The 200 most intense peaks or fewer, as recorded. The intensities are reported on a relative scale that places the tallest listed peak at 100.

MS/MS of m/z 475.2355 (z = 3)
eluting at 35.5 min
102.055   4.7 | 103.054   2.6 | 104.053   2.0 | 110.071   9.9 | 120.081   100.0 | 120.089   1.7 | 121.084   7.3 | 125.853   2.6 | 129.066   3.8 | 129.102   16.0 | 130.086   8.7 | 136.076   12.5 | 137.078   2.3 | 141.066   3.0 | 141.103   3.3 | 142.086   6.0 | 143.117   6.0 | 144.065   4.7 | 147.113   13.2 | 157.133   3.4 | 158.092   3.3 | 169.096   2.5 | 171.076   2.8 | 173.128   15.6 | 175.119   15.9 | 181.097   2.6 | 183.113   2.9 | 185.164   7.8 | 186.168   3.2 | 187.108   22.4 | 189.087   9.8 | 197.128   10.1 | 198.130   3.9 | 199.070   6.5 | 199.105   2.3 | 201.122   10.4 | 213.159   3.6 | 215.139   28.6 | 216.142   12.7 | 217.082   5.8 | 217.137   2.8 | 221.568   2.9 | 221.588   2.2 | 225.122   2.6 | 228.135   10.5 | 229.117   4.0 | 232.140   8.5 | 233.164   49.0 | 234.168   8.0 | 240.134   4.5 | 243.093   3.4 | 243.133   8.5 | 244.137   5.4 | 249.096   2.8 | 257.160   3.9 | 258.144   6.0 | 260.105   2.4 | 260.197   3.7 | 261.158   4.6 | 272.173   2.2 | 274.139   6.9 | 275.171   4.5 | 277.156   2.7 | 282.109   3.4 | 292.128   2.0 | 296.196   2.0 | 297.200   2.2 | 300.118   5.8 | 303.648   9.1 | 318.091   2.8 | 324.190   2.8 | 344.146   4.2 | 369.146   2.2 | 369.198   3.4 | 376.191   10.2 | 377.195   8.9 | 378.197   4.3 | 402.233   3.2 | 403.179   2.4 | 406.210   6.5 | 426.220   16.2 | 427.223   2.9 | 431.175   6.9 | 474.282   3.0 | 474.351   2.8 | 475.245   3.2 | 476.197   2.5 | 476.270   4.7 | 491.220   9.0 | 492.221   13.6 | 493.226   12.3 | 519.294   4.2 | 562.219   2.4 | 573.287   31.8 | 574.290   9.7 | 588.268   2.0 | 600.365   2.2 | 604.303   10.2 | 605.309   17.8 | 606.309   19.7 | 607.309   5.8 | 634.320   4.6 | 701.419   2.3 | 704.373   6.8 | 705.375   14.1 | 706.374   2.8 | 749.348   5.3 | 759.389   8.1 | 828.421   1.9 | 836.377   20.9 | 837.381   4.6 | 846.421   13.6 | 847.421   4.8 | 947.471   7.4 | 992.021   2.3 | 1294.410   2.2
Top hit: FIDTTSK[Carboxymethyl]FGHGR - 75%
Measured neutral mass: 1422.685 Da
Interpreted peaks:
  110.071 immonium H
  120.081 immonium F
  121.084 immonium F M+1
  158.092 y1-NH3
  175.119 y1
  232.140 y2
  233.164 a2
  234.168 a2 M+1
  261.158 b2
  369.198 y3
  426.220 y4
  427.223 y4 M+1
  573.287 y5
  574.290 y5 M+1
  588.268 b10-NH3 2+
  759.389 y6
  846.421 y7
  847.421 y7 M+1
  947.471 y8

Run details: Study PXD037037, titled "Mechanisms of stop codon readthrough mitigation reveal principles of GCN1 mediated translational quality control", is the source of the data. The study covers Caenorhabditis elegans and Homo sapiens. Cleaved with trypsin. Measured on Q Exactive HF (HCD).